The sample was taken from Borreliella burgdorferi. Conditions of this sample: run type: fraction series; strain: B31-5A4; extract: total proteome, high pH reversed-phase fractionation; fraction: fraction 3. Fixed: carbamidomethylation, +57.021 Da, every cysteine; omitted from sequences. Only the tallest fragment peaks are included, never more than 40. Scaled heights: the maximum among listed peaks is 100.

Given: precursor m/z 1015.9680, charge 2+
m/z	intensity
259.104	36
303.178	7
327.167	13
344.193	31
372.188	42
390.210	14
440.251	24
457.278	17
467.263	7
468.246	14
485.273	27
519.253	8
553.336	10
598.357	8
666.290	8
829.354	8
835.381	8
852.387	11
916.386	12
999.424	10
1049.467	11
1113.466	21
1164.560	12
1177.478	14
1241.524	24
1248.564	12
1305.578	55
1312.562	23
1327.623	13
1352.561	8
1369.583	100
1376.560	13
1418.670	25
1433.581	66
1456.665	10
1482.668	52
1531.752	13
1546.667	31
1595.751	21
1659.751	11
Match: GSNILLGAQNM[Oxidation]SYM[Oxidation]ESGAR
Probability: 99%
Molecular formula: C82H135N25O31S2
Share of listed intensity explained: 73%
Cleavages seen: 11 of 18
Stretches of unproven order: G1-N3, A8-M11, G17-R19
Fragment assignments:
- y13-CH4SO, 1369.583
- y13, 1433.581
- y14-CH4SO, 1482.668
- b4, 372.188
- b3, 259.104
- a4, 344.193
- y14, 1546.667
- b5, 485.273
- y11-CH4SO, 1241.524
- y12-CH4SO, 1312.562
- y10-CH4SO, 1113.466
- y15-CH4SO, 1595.751
- a5, 457.278
- b5-NH3, 468.246
- y4, 390.210
- y12, 1376.560
- y8, 916.386
- y15, 1659.751
- y8-CH4SO, 852.387
- y9-CH4SO, 999.424
- b6, 598.357
- y7, 829.354
- y5, 519.253
- y6, 666.290
- y3, 303.178
- b5-H2O, 467.263